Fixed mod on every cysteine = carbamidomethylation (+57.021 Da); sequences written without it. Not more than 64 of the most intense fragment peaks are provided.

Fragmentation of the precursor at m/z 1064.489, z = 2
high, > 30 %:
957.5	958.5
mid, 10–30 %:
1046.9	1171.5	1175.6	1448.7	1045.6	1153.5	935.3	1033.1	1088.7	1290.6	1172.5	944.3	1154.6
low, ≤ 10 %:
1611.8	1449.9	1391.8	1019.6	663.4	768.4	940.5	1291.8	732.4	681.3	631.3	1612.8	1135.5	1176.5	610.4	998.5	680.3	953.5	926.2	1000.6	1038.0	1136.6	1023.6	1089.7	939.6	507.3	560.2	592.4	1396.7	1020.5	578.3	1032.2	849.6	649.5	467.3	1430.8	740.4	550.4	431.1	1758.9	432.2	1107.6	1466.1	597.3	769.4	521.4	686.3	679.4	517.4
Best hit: LQQM[+15.9949]YGTDSMPQTAENVAK
Confidence in the match: 99%
Other contenders: none in contention
Mods: oxidation on M4; Formula: C88H142N24O33S2; Calculated monoisotopic mass: 2126.9613 Da; Protein: acetyl-CoA C-acyltransferase (HNR31_001949, A0A7V9Z701); Organism: Thermaerobacillus caldiproteolyticus; Measured neutral mass: 2126.963 Da; Residues the ladder does not order: L1-Q2, P11-Q12, E15-K19
Peak annotations: [(957.5, "y9"), (958.5, "y9 13C"), (1171.5, "b10"), (1175.6, "y11"), (1448.7, "y14"), (1153.5, "b10-H2O"), (935.3, "b8-H2O or y17-H2O²⁺"), (1088.7, "y10"), (1290.6, "y12"), (1172.5, "b10 13C"), (944.3, "y17²⁺"), (1154.6, "b10-H2O 13C"), (1611.8, "y15"), (1449.9, "y14 13C"), (1391.8, "y13"), (663.4, "b5-NH3"), (940.5, "y9-NH3"), (1291.8, "y12 13C"), (732.4, "y7"), (631.3, "y6"), (1612.8, "y15 13C"), (1176.5, "y11 13C"), (680.3, "b5"), (953.5, "b8"), (1023.6, "b9-NH3"), (1089.7, "y10 13C"), (939.6, "y9-H2O"), (560.2, "y5"), (1396.7, "b12"), (1430.8, "y14-H2O"), (1758.9, "y16"), (517.4, "b4")]

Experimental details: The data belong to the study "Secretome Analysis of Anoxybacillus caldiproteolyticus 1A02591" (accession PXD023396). Sample organism: Thermaerobacillus caldiproteolyticus. Recorded for this sample: strain: 1A02591; material: culture supernatant (secretome); medium: casein medium (0.3% casein, 0.2% yeast extract, artificial seawater, pH 7.5); time: 12 h growth at 55°C; extract: TCA/acetone precipitated proteins, trypsin digest; genome: JAEILW000000000. Proteins were proteolysed with trypsin. Run on LTQ Orbitrap Elite, fragmented with CID. Fragments were measured at unit resolution, so match them within 0.5 m/z.